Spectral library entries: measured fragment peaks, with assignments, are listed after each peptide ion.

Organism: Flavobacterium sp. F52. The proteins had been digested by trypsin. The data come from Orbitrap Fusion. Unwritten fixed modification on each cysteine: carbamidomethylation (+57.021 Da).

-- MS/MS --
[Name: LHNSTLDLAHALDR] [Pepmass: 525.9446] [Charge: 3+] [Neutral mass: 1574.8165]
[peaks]
223.157, 75 [a2]
251.152, 217 [b2]
252.109, 54 [int(HN)]
285.121, 55 [int(NST-H2O)]
303.129, 53 [int(NST)]
306.166, 246 [y5(2+)]
341.686, 92 [y6(2+)]
342.685, 52
365.193, 140 [b3]
391.194, 80 [b7(2+)]
398.202, 73
398.226, 174 [y7(2+)]
403.230, 230 [y3]
417.199, 64 [int(STLD)]
455.742, 57 [y8(2+)]
474.264, 974 [y4]
482.574, 88
482.910, 108
488.251, 835 [y13(3+)]
488.583, 853 [y13(3+) isotope]
491.588, 56
491.911, 103
492.239, 59
501.741, 83
512.284, 83 [y9(2+)]
512.782, 124
514.265, 97
520.270, 86 [parent-NH3(3+)]
520.611, 61
530.275, 44
531.238, 140
535.265, 78 [b5-H2O]
550.270, 136
551.780, 50 [b10(2+)]
553.275, 145 [b5]
562.808, 132 [y10(2+)]
563.306, 148 [y10(2+) isotope]
588.312, 47
606.320, 379 [y11(2+)]
611.323, 999 [y5]
627.303, 51
646.322, 91
651.274, 53
654.338, 75 [y12-H2O(2+)]
654.830, 142 [y12-NH3(2+)]
663.340, 627 [y12(2+)]
666.348, 56 [b6]
668.296, 247
682.362, 611 [y6]
701.857, 55
723.360, 50 [y13-NH3(2+)]
731.872, 60 [y13(2+)]
732.370, 126
738.371, 46
763.367, 52 [b7-H2O]
764.373, 57
781.381, 431 [b7]
795.446, 367 [y7]
852.418, 192
894.457, 143 [b8]
910.471, 446 [y8]
965.502, 164 [b9]
1023.558, 141 [y9]
1124.611, 54 [y10]
Confidence in the match: 99%

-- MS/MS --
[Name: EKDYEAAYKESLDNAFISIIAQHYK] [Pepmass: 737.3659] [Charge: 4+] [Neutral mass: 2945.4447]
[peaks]
268.130, 89
380.210, 78 [y6(2+)]
436.747, 82 [y7(2+)]
447.232, 213 [y3]
480.269, 93 [y8(2+)]
521.239, 93
536.809, 152 [y9(2+)]
546.284, 74
570.594, 77
575.291, 162 [y4]
614.277, 85 [b10(2+)]
646.329, 660 [y5]
647.265, 86 [b5-H2O]
666.321, 106
666.654, 221
678.307, 108
692.322, 102 [b18(3+)]
695.350, 89
705.858, 98
715.349, 110
718.299, 115 [b6-H2O]
726.385, 122
732.715, 84
732.868, 241 [parent-H2O(4+)]
733.114, 436 [parent-NH3(4+)]
733.366, 638 [parent-NH3(4+) isotope]
744.326, 98
758.368, 78
759.359, 130
759.412, 999 [y6]
762.061, 81
762.844, 126 [b13-H2O(2+)]
771.849, 176 [b13(2+)]
789.335, 96 [b7-H2O]
805.391, 76
807.349, 152 [b7]
814.412, 75
819.862, 95 [b14-H2O(2+)]
828.871, 320 [b14(2+)]
841.880, 141
847.378, 87
850.393, 142
855.383, 193 [b15-H2O(2+)]
855.429, 79
858.756, 148 [y22(3+)]
864.387, 357 [b15(2+)]
864.891, 594 [b15(2+) isotope]
872.496, 229 [y7]
894.414, 76
897.107, 106 [y23(3+)]
897.440, 231 [y23(3+) isotope]
923.923, 123
928.923, 119 [b16-H2O(2+)]
934.982, 140
937.925, 350 [b16(2+)]
959.527, 914 [y8]
965.457, 183
970.405, 106 [b8]
998.982, 80
1020.466, 108
1028.976, 193 [b18-H2O(2+)]
1029.474, 364 [b18-NH3(2+)]
1037.977, 90 [b18(2+)]
1072.614, 197 [y9]
Confidence in the match: 99%

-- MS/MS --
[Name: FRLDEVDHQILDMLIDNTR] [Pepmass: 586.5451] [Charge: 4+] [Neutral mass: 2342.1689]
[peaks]
309.664, 52 [y5(2+)]
342.202, 16 [int(ILD)]
356.154, 18
366.703, 17
373.177, 15
390.208, 184 [y3]
409.548, 31
431.734, 21
488.209, 52 [y4-NH3]
505.234, 669 [y4]
506.295, 23
507.328, 19
515.218, 38
515.256, 64 [b4-NH3]
515.752, 37
516.199, 24
526.242, 16
556.778, 44
570.774, 378 [b9(2+)]
574.795, 22
576.574, 22
600.303, 15 [y5-H2O]
601.286, 19 [y5-NH3]
607.337, 22
609.259, 16
613.316, 40
618.319, 920 [y5]
627.315, 294 [b10(2+)]
628.838, 22
643.378, 19
657.800, 18
661.332, 41 [b5]
669.857, 19
683.857, 172 [b11(2+)]
693.369, 24
707.382, 20
713.391, 16 [y6-H2O]
723.348, 32
731.402, 189 [y6]
732.859, 60 [b12-NH3(2+)]
733.354, 67 [b12-NH3(2+) isotope]
738.367, 16
741.368, 946 [b12(2+)]
741.872, 999 [b12(2+) isotope]
742.415, 15
753.887, 16
754.400, 37
754.859, 24
760.389, 15 [b6]
761.408, 27
761.481, 21
774.916, 19
785.401, 18
792.894, 101
806.891, 266 [b13(2+)]
807.389, 309 [b13(2+) isotope]
821.411, 17
849.431, 40
849.931, 58
850.449, 26
854.950, 17
863.436, 84 [b14(2+)]
871.969, 17
875.423, 52 [b7]
Confidence in the match: 99%

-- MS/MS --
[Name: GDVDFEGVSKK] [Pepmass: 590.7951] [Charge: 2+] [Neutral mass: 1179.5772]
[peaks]
258.151, 38
273.132, 33
275.208, 51 [y2]
278.125, 49
325.115, 35
330.127, 70 [int(DVD)]
355.218, 27
362.241, 72 [y3]
387.150, 170 [b4]
397.723, 50 [y7(2+)]
404.726, 32
406.705, 28
435.155, 34
446.198, 29
449.164, 57 [int(DFEG)]
455.240, 38 [y8(2+)]
455.735, 78
461.314, 32 [y4]
465.762, 28
478.231, 31
483.777, 42
488.208, 70
489.201, 46
495.762, 43 [y9-H2O(2+)]
504.768, 269 [y9(2+)]
508.224, 39
518.328, 397 [y5]
520.240, 28
525.789, 29
532.746, 48
533.762, 28
534.220, 43 [b5]
539.752, 31
548.236, 43
551.285, 32
560.747, 29
562.282, 70 [y10(2+)]
581.786, 96 [parent-H2O(2+)]
582.290, 133 [parent-NH3(2+)]
582.828, 35
595.324, 31
604.399, 27
619.263, 27
629.358, 162 [y6-H2O]
630.370, 53
647.282, 36
647.299, 47
647.370, 477 [y6]
662.256, 37
663.256, 49 [b6]
680.325, 39
691.271, 31
720.283, 28 [b7]
721.285, 28
738.327, 27
774.379, 33
791.317, 36
794.439, 610 [y7]
828.494, 42
892.469, 81
909.464, 999 [y8]
920.448, 34
924.411, 33
1008.532, 84 [y9]
Confidence in the match: 99%